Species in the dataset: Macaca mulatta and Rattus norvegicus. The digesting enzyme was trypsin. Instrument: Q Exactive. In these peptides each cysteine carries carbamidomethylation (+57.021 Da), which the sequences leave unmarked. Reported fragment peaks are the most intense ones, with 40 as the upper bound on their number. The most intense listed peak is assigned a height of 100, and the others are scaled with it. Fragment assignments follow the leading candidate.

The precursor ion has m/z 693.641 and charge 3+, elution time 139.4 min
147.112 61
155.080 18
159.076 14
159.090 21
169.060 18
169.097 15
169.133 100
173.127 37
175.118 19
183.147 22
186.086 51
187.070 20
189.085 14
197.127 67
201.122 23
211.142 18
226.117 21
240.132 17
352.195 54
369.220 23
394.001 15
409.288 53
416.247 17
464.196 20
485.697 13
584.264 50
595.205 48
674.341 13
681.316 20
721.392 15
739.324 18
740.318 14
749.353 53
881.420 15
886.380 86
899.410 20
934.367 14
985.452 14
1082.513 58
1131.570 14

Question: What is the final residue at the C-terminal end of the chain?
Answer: It is lysine (K).

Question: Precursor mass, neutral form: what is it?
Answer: 2077.901 Da, which is the difference m/z − 1.00728 multiplied by 3.

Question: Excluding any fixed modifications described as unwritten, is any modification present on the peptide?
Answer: Yes, modified as follows: phosphorylation on S5.

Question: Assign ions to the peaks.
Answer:
mz,ion
147.112,y1
173.127,a2
189.085,y3(2+)
201.122,b2
464.196,y4
584.264,b6-H3PO4
681.316,b7-H3PO4
739.324,y6
886.380,y7
899.410,b9-H3PO4
985.452,y8
1082.513,y9

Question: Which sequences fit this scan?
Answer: VTEGS[Phospho]QPFAPVFFQSDDK, near certain

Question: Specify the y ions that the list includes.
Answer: y1, y3, y4, y6, y7, y8 and y9.

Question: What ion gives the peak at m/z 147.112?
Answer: That peak, m/z 147.112, is y1: the last residue (K), charge 1+.

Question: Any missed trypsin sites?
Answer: Missed cleavages: none.

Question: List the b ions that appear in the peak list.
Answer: b2.